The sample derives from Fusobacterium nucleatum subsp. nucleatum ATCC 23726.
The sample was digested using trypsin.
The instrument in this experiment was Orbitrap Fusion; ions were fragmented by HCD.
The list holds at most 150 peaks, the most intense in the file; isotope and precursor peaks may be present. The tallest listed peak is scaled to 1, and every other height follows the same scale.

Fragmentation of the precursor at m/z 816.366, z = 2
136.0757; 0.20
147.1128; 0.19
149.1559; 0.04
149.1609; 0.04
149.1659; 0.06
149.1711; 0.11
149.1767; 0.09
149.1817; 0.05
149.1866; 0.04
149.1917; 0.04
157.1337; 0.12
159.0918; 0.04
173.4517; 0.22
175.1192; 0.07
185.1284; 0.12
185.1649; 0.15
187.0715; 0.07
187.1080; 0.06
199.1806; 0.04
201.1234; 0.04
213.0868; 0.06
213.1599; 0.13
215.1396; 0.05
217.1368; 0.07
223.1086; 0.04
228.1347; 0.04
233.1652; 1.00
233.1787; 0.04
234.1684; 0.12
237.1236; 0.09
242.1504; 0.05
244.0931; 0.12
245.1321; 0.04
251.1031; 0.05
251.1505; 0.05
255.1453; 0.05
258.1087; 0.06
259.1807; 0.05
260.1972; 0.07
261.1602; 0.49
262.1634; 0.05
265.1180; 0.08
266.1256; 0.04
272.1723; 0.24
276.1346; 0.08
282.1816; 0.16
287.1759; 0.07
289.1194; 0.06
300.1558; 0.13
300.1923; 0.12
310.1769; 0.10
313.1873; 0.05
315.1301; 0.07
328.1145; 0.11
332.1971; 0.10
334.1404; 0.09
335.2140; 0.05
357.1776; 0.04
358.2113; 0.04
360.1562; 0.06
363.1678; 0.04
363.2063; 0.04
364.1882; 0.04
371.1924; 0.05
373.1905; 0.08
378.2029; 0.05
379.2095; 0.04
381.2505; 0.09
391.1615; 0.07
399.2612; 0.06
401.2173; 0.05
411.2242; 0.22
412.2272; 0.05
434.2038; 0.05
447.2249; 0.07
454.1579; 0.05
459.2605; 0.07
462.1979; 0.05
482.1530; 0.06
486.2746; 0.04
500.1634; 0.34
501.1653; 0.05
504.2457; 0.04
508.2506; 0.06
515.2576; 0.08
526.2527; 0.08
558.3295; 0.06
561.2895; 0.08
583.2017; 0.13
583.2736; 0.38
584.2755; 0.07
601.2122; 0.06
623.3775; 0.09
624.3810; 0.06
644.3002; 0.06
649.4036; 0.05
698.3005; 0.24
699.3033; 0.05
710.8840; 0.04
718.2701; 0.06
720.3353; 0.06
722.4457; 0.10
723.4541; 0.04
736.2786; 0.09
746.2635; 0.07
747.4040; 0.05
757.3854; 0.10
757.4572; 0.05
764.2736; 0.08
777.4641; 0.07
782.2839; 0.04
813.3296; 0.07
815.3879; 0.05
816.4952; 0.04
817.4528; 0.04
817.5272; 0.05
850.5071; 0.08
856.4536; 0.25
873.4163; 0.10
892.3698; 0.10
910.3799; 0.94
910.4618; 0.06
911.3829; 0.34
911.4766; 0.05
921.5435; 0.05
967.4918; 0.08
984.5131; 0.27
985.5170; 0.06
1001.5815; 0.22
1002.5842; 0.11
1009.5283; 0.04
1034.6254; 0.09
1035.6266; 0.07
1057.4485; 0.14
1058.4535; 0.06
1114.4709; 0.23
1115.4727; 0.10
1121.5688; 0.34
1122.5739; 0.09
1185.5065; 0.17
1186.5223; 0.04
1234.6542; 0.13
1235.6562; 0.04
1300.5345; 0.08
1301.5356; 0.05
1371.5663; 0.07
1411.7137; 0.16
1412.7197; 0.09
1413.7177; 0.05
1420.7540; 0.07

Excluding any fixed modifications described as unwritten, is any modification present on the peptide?
No, none.

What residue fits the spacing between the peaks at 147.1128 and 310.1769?
Gap 163.0641: tyrosine (Y), residue mass 163.0633.

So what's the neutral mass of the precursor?
The value is 1630.717 Da, the product of (m/z − 1.00728) and 2.

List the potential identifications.
FLADAGFPDDGDTYK - 0.99

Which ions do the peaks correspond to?
233.1652 a2
910.3799 y8
261.1602 b2
583.2736 y5
911.3829 y8 M+1
500.1634 int PDDGD
698.3005 y6
1114.4709 y10
411.2242 y3
136.0757 Imm-Y
147.1128 y1
1185.5065 y11
1057.4485 y9
300.1558 int LAD
234.1684 a2 M+1
244.0931 int DAG
328.1145 int PDD
892.3698 y8-H2O
332.1971 b3
1115.4727 y10 M+1
310.1769 y2
373.1905 int AGFP
1300.5345 y12
276.1346 int AGF
526.2527 y4
1371.5663 y13
391.1615 int DAGF
584.2755 y5 M+1
813.3296 y7
315.1301 int ADAG
447.2249 b4
601.2122 int PDDGDT
1058.4535 y9 M+1
258.1087 int ADA
360.1562 int FPD
371.1924 int LADA
501.1653 int PDDGD M+1
262.1634 b2 M+1
412.2272 y3 M+1
1301.5356 y12 M+1
699.3033 y6 M+1
Likely also present: VISVLHQVIENEPR, 2+, precursor 816.96. Ions: y1 175.1192, b2 213.1599, y2 272.1723, b3 300.1923, b4 399.2612, y3 401.2173, y4 515.2576, y5 644.3002, b6 649.4036, y6 757.3854, b7 777.4641, y7 856.4536, y8 984.5131, y9 1121.5688, y10 1234.6542, y12 1420.7540